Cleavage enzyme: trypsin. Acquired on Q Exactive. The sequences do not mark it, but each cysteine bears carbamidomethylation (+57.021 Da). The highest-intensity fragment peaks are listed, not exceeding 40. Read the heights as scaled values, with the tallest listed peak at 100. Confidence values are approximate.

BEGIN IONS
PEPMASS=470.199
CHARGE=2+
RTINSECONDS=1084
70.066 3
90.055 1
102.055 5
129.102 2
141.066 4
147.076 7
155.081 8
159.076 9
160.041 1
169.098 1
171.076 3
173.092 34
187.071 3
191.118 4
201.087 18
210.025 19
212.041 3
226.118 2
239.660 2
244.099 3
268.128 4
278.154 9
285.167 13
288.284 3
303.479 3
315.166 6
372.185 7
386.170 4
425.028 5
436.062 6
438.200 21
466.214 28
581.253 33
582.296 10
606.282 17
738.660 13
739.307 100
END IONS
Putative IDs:
1. AESADGMMK (confidence 95%)
Modified residues: none
Calculated monoisotopic mass: 938.3838 Da
Intensity explained: 51%
Backbone bonds with an ion: 3 of 8
Order not fixed by the main ion series: A1-E2, S3-D5, G6-M7, M8-K9
Labelled peaks: 739.307 -> y7, 173.092 -> a2, 466.214 -> y4, 201.087 -> b2, 278.154 -> y2, 159.076 -> internal-SA, 102.055 -> imm. E, 141.066 -> internal-SA-H2O, 187.071 -> internal-AD, 129.102 -> y1-H2O